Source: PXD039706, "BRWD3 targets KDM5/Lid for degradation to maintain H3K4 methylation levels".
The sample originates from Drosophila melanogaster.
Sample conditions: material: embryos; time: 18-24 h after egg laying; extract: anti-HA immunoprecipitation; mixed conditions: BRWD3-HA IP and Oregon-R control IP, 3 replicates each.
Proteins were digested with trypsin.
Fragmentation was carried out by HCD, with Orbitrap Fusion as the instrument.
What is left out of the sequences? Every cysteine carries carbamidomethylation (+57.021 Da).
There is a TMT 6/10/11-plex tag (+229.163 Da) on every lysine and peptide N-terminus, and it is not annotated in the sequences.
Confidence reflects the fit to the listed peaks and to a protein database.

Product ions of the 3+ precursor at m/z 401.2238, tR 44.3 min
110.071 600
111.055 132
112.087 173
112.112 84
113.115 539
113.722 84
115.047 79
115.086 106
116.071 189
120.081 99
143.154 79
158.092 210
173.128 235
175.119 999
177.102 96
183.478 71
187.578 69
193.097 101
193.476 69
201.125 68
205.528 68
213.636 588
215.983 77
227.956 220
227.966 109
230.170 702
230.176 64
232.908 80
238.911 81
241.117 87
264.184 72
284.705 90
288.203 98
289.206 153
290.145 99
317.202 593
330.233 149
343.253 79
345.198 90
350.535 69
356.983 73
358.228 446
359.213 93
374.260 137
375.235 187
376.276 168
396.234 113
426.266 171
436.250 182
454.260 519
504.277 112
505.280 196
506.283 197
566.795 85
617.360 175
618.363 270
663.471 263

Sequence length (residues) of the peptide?
It has 8 residues.

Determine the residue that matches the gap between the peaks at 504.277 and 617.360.
The distance between the peaks is 113.083, which fits the residue mass of leucine or isoleucine (L/I), 113.084.

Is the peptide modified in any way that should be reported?
Nope.

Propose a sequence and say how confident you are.
SHMIESLR
P(correct): 99%

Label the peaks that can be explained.
110.071 is H immonium, 112.087 is R-NH3 immonium, 158.092 is y1-NH3, 175.119 is y1, 230.170 is cleaved tag, 288.203 is y2, 289.206 is a1, 317.202 is b1, 375.235 is y3, 426.266 is a2, 436.250 is b2-H2O, 454.260 is b2, 504.277 is y4, 617.360 is y5

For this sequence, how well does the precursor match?
Calculated m/z 401.2235 implies an error of +0.7 ppm.

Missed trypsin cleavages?
It has none.